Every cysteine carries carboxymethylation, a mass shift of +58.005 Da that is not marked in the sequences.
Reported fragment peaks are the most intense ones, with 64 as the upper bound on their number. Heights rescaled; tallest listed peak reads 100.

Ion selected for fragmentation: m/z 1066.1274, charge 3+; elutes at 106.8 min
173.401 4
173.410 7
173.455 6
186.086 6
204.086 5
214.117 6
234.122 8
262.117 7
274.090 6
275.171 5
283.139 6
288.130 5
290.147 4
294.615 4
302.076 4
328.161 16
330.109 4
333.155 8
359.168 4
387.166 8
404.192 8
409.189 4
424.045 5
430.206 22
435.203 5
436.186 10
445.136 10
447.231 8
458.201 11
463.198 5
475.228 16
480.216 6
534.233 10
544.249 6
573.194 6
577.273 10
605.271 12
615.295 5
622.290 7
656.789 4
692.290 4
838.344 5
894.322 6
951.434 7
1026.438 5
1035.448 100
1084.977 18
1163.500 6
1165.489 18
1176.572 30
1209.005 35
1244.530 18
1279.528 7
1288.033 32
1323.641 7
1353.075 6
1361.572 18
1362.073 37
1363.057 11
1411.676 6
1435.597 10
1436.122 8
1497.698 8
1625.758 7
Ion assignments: 186.086 -> int. AN; 214.117 -> b3; 234.122 -> int. NF-CO; 262.117 -> int. NF; 275.171 -> y3; 328.161 -> b4; 330.109 -> int. PCA; 333.155 -> int. ANF; 404.192 -> int. AANF; 436.186 -> y4; 445.136 -> int. PCAD; 447.231 -> a5; 458.201 -> b5-NH3; 475.228 -> b5; 573.194 -> int. PCADQ; 605.271 -> b6-NH3; 622.290 -> b6; 692.290 -> b7-NH3; 838.344 -> y7; 951.434 -> y8; 1026.438 -> y18-H2O²⁺; 1035.448 -> y18²⁺; 1084.977 -> y19²⁺; 1165.489 -> y20²⁺; 1176.572 -> y10; 1209.005 -> y21²⁺; 1244.530 -> y22²⁺; 1279.528 -> y23-NH3²⁺; 1288.033 -> y23²⁺; 1323.641 -> y11; 1353.075 -> y24-NH3²⁺; 1361.572 -> y24²⁺; 1362.073 -> y24²⁺ iso1; 1497.698 -> y13; 1625.758 -> y14
What it could be:
  AAANFFSASCVPCADQSSFPKLCQLCAGK: 0.99
Modifications: only the fixed ones | Molecular formula: C136H206N34O47S4 | Monoisotopic mass: 3195.3657 Da | Precursor mass error: -1.7 ppm | Matched intensity: 72% | Cleavages seen: 17 of 28

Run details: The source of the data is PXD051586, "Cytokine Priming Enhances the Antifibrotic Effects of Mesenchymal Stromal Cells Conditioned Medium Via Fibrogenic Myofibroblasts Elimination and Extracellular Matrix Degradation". Source species: Homo sapiens. Experimental condition: strain: adipose-derived mesenchymal stromal cells; material: conditioned medium; treatment: none (resting); extract: proteins retained on 3 kDa filter. The protein sample was treated with trypsin for digestion. Note that the instrument was Orbitrap Fusion.